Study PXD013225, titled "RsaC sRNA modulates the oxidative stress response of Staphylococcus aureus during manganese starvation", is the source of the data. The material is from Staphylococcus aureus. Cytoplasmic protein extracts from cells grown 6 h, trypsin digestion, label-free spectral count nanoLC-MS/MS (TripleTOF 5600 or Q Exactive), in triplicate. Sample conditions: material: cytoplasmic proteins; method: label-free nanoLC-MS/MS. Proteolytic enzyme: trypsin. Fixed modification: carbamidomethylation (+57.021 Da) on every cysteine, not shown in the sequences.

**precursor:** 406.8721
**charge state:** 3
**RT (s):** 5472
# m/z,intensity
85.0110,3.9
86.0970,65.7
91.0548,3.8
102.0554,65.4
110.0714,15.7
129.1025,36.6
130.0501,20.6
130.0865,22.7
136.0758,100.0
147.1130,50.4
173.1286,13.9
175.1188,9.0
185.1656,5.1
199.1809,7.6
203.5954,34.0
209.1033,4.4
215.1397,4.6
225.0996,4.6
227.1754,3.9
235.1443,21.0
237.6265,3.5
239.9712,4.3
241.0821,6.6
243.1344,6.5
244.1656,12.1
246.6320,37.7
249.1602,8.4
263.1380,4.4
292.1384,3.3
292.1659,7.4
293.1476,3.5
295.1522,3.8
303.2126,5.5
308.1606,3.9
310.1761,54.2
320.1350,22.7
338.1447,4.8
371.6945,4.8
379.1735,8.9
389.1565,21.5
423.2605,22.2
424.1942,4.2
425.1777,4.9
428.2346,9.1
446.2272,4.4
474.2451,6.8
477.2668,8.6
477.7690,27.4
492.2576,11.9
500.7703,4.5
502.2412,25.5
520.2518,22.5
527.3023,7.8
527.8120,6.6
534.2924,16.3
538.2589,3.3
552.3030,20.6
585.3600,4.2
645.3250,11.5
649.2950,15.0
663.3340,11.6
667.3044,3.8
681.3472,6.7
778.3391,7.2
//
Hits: {"EAHSLEELYK": 0.99}
PTMs: none
Chemical formula: C54H83N13O19
Mass error: +1.4 ppm
Matched intensity: 61%
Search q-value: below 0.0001
Residues the ladder does not order: E1-H3
Fragment assignments:
86.0970: imm(L/I)
102.0554: a1
110.0714: imm(H)
129.1025: y1-H2O
130.0865: y1-NH3
136.0758: imm(Y)
147.1130: y1
209.1033: int AH
215.1397: int LE-CO
225.0996: int HS
243.1344: int LE
292.1659: y2-H2O
293.1476: y2-NH3
310.1761: y2
320.1350: b3-H2O
338.1447: b3
423.2605: y3
425.1777: b4
520.2518: b5-H2O
534.2924: y4-H2O
538.2589: b5
552.3030: y4
649.2950: b6-H2O
663.3340: y5-H2O
667.3044: b6
681.3472: y5
778.3391: b7-H2O